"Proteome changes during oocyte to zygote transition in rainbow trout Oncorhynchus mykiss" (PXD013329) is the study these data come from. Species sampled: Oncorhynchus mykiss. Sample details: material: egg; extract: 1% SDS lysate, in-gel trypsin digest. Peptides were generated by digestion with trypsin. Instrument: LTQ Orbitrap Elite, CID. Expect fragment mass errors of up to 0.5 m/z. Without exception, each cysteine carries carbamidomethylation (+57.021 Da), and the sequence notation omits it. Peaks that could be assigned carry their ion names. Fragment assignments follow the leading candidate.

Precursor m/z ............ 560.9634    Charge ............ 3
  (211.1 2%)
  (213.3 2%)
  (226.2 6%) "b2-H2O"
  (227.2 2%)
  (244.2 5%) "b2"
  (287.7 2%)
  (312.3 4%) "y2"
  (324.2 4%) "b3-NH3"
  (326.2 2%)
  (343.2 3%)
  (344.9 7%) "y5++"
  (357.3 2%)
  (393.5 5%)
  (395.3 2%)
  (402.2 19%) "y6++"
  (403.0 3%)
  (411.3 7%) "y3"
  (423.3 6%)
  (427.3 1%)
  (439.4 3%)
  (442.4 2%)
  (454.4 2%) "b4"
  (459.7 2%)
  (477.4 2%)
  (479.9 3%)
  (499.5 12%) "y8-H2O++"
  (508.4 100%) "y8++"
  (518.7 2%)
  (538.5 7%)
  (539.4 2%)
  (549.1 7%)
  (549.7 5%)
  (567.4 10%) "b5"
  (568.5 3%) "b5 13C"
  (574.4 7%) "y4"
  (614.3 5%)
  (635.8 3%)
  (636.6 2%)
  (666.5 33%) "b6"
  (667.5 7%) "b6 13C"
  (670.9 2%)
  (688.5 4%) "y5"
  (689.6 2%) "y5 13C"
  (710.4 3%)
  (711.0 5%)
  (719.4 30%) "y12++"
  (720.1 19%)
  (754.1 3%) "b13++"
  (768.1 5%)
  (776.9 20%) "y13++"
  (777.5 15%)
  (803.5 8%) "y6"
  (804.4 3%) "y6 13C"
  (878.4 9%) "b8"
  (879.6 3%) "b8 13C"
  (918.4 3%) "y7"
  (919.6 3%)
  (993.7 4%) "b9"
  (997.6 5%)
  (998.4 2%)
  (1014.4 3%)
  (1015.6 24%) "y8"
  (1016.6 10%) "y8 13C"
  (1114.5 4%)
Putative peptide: KDPIIVPDN(deam)NYVHR 90% / KDPIIVPDNN(deam)YVHR 5%
Too few site-determining ions to place the modification firmly.
Theoretical neutral mass: 1679.8631 Da
Precursor mass error: +3.1 ppm
Intensity explained: 72%
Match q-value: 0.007